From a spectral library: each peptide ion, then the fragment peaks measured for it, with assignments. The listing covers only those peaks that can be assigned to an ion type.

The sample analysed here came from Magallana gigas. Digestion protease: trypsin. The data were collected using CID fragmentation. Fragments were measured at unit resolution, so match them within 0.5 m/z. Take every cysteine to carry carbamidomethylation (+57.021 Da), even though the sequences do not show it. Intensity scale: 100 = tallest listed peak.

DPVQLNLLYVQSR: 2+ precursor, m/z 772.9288
390.24/22 [y3]
440.22/17 [b4]
489.26/50 [y4]
553.27/29 [b5]
617.19/54 [y10++]
652.35/100 [y5]
653.36/18 [y5 iso1]
667.34/16 [b6]
762.48/15 [b7-H2O]
765.44/59 [y6]
876.44/16 [b8-NH3]
878.50/28 [y7]
893.47/55 [b8]
894.49/14 [b8 iso1]
992.49/59 [y8]
993.53/19 [y8 iso1]
1056.53/30 [b9]
1057.49/15 [b9 iso1]
1105.58/46 [y9]
1106.58/23 [y9 iso1]
1155.58/19 [b10]
1233.62/35 [y10]
1234.62/15 [y10 iso1]
Match confidence: firm, 99%